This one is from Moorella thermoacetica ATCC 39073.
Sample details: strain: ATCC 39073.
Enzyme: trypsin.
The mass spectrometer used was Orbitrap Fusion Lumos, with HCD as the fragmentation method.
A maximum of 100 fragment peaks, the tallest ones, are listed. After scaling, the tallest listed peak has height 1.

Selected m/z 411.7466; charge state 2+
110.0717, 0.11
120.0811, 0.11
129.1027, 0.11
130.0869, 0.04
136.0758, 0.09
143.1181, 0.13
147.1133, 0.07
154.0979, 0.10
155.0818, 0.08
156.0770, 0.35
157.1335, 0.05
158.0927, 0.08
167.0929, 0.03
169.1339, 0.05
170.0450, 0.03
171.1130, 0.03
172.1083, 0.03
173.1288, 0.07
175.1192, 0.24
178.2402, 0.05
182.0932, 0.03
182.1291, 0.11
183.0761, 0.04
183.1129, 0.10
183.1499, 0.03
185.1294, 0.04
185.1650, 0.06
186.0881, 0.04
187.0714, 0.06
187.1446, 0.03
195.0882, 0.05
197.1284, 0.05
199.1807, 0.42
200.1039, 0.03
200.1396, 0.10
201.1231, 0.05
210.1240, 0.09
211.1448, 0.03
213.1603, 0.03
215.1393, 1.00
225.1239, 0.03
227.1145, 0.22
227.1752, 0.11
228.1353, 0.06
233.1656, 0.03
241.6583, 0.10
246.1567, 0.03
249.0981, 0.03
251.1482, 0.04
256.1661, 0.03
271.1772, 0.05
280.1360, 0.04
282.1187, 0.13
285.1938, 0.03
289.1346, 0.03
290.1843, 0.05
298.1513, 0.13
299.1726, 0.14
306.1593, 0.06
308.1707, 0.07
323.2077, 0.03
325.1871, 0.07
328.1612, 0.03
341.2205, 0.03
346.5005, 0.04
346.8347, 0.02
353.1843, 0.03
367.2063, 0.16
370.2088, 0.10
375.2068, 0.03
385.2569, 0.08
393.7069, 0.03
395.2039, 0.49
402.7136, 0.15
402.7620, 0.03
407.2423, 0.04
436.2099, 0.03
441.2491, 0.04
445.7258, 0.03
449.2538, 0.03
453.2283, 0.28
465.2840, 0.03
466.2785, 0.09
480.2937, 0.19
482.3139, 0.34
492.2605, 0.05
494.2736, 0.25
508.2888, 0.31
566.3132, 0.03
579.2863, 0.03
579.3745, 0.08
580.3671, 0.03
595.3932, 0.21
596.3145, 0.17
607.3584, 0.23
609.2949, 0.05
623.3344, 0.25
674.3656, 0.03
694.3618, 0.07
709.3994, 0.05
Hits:
- LLNALAAH | 80%
- something unlisted | 20%
Peak labels:
| m/z | ion |
|---|---|
| 110.0717 | imm. H |
| 156.0770 | y1+ |
| 199.1807 | a2+ |
| 227.1145 | y2+ |
| 227.1752 | b2+ |
| 298.1513 | y3+ |
| 323.2077 | b3-H2O+ |
| 341.2205 | b3+ |
| 579.2863 | y6-NH3+ |
| 596.3145 | y6+ |
| 709.3994 | y7+ |